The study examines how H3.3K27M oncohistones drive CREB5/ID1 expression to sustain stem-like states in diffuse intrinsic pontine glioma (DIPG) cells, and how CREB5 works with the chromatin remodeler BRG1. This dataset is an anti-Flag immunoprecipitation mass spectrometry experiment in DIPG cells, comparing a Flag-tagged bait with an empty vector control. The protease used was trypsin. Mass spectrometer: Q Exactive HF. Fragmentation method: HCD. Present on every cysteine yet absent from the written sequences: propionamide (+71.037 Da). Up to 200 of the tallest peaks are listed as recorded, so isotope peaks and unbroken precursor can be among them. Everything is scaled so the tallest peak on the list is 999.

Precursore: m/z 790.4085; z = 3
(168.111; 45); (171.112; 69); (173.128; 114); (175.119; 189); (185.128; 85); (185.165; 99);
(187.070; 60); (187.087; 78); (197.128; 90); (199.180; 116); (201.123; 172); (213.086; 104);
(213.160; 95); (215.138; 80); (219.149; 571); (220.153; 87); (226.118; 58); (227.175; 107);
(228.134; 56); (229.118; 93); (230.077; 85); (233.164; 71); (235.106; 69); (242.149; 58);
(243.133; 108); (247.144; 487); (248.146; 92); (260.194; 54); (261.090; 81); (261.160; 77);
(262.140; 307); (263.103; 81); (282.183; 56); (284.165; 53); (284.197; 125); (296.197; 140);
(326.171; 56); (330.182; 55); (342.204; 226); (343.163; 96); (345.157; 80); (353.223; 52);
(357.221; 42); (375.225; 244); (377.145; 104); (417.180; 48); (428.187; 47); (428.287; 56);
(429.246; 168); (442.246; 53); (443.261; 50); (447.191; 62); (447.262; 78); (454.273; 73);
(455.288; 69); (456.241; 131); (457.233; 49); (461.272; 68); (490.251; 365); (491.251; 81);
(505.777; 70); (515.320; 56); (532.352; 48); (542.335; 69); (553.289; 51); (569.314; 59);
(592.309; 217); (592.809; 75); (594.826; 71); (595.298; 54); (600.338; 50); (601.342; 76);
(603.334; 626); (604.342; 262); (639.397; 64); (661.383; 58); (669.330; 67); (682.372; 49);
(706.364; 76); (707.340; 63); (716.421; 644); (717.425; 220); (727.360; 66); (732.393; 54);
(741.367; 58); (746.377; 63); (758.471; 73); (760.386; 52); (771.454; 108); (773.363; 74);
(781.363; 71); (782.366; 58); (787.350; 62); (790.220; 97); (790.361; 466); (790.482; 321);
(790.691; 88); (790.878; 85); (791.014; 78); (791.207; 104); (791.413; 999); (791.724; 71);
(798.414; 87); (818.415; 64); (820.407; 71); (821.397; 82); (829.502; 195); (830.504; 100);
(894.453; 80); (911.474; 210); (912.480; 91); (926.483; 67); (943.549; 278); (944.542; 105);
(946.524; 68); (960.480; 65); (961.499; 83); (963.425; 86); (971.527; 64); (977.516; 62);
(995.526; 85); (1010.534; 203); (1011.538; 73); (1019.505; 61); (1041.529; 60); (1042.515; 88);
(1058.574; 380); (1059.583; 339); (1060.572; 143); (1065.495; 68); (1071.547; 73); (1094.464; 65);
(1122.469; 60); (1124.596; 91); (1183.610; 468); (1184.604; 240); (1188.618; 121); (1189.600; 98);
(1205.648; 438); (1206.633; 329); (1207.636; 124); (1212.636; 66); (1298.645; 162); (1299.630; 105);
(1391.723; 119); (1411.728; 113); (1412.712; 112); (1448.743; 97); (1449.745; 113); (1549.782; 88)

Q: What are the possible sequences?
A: VFLSLMETGWFDNLLLDIDK
Assignment confidence: 99%

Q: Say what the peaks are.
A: 262.140 = y2; 375.225 = y3; 490.251 = y4; 603.334 = y5; 716.421 = y6; 829.502 = y7; 943.549 = y8; 1058.574 = y9; 1205.648 = y10; 1391.723 = y11; 1448.743 = y12; 1549.782 = y13; 247.144 = b2; 447.262 = b4; 1188.618 = y10-NH3; 429.246 = b4-H2O; 542.335 = b5-H2O; 960.480 = b9-H2O; 219.149 = a2; 342.204 = LLD internal; 343.163 = DNL internal; 345.157 = TGW internal; 377.145 = FDN internal; 455.288 = LLLD internal; 457.233 = LDID internal; 220.153 = a2 isotope; 248.146 = b2 isotope; 491.251 = y4 isotope; 604.342 = y5 isotope; 717.425 = y6 isotope; 830.504 = y7 isotope; 1059.583 = y9 isotope; 1449.745 = y12 isotope

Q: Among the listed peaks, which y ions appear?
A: y2, y3, y4, y5, y6, y7, y8, y9, y10, y11, y12 and y13.

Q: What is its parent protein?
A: Serrate RNA effector molecule homolog (SRRT, Q9BXP5), residues 223 to 242.